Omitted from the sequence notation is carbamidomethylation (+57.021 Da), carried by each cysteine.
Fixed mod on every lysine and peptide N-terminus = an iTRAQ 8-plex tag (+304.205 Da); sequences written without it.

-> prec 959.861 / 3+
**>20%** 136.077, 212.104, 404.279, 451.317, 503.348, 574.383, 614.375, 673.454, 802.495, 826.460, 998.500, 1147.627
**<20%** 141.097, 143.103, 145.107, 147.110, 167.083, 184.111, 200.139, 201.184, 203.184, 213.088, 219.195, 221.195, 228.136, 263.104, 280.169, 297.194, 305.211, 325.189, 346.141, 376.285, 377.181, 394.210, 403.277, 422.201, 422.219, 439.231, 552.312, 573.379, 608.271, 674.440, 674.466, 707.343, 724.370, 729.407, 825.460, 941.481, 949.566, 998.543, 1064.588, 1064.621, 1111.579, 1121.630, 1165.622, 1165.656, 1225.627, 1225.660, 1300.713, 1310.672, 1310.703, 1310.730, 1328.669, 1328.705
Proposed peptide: VVAVEFDTYPNLNLGDPDYK
Match confidence: 0.99
PTMs: only the fixed ones | Calculated monoisotopic mass: 2876.5057 Da | Intensity explained: 74% | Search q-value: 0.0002 | Measured neutral mass: 2876.561 Da | Residues whose order the peaks leave open: T8-Y9, P10-L12
Marked peaks: immonium Y (136.077), int NL-CO (200.139), int PN (212.104), int DP (213.088), int NL (228.136), cleaved tag (305.211), a1 (376.285), b1 (404.279), int PNLN (439.231), y1 (451.317), b2 (503.348), int PNLNL (552.312), b3 (574.383), y2 (614.375), b4 (673.454), y3 (729.407), b5 (802.495), y4 (826.460), y5 (941.481), b6 (949.566), y6 (998.500), b7 (1064.588), y7 (1111.579), b8-H2O (1147.627), y8 (1225.627), a9 (1300.713), b9-H2O (1310.703), b9 (1328.705)

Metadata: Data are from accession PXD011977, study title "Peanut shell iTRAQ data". In terms of species, the sample is from Arachis hypogaea. Conditions of this sample: run type: fraction series; material: shell; extract: high-pH reversed-phase peptide fraction; itraq channels: mixed treatment conditions. The peptides result from digestion with trypsin. Instrument for these spectra: TripleTOF 5600.